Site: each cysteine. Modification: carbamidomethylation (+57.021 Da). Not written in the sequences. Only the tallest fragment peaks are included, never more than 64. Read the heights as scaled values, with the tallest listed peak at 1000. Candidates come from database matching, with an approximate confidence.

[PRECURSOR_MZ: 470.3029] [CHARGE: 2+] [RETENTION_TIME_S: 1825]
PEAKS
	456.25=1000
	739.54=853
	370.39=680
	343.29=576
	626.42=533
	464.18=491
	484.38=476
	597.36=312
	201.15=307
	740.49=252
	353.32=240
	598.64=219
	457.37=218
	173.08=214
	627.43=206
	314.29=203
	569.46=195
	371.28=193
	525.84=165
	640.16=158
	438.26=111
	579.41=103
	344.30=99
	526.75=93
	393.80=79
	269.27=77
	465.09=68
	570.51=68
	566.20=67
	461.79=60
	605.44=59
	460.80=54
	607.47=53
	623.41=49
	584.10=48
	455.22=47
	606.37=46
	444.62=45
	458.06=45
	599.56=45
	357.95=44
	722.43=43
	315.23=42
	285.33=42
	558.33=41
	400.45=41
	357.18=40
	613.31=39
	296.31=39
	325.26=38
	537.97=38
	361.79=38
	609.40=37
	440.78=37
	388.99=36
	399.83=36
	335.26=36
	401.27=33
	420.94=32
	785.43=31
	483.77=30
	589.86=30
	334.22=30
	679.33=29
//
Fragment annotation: 173.08 [a2], 201.15 [b2], 296.31 [b3-18], 314.29 [b3], 325.26 [y3-18], 343.29 [y3], 353.32 [b4-18], 370.39 [y7(2+)], 371.28 [b4], 456.25 [y4], 457.37 [y4+i], 484.38 [b5], 569.46 [y5], 570.51 [y5+i], 579.41 [b6-18], 597.36 [b6], 609.40 [y6-17], 626.42 [y6], 627.43 [y6+i], 739.54 [y7], 740.49 [y7+i]
Interpretation: SILGILPAR - very strong, 99%
Mods: none
Formula: C43H78N12O11
Monoisotopic mass: 938.5913 Da
Explained intensity: 70%
Cleavages seen: 5 of 8
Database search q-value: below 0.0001
Precursor neutral mass: 938.591 Da
Residues the ladder does not order: S1-I2, P7-R9

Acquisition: Material from Eubacterium limosum was analysed. The study asks which enzymes let the human gut acetogen Eubacterium limosum demethylate proline betaine to N-methyl proline. Cells grown on defined medium with proline betaine were profiled by proteomics, and the proteomes were compared with lactate-grown cells to find the proline betaine:tetrahydrofolate methyltransferase system. Recorded for this sample: strain: ATCC 8486; material: cells; medium: defined medium with 50 mM proline betaine; treatment: growth substrate proline betaine. Protease used: trypsin. The peptides were measured on Orbitrap Fusion. Expect fragment mass errors of up to 0.5 m/z.